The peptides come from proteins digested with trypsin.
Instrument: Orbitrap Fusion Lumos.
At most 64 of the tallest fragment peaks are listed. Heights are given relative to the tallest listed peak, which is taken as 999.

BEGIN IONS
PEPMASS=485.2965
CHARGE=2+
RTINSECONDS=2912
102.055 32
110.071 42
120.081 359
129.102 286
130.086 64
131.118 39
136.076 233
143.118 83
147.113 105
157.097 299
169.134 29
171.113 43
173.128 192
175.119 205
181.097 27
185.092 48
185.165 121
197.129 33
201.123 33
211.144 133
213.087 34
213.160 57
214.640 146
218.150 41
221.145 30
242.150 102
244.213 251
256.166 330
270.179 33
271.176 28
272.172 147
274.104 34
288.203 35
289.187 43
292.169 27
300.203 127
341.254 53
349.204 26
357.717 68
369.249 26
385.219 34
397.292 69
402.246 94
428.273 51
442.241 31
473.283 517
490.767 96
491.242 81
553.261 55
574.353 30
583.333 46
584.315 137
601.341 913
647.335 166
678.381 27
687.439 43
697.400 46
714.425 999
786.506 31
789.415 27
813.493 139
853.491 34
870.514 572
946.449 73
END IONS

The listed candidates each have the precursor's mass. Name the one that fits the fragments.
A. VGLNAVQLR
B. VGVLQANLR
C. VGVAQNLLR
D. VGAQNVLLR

Answer: B (VGVLQANLR).

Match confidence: 0.99
Assignments: 175.12 -> y1 | 288.20 -> y2 | 402.25 -> y3 | 473.28 -> y4 | 601.34 -> y5 | 714.43 -> y6 | 357.72 -> y6 2+ | 813.49 -> y7 | 870.51 -> y8 | 157.10 -> b2 | 256.17 -> b3 | 369.25 -> b4 | 271.18 -> y2-NH3 | 385.22 -> y3-NH3 | 584.32 -> y5-NH3 | 697.40 -> y6-NH3 | 349.20 -> y6-NH3 2+ | 853.49 -> y8-NH3 | 129.10 -> a2 | 341.25 -> a4 | 185.17 -> int. VL-CO | 213.16 -> int. VL | 242.15 -> int. LQ | 270.18 -> int. GVL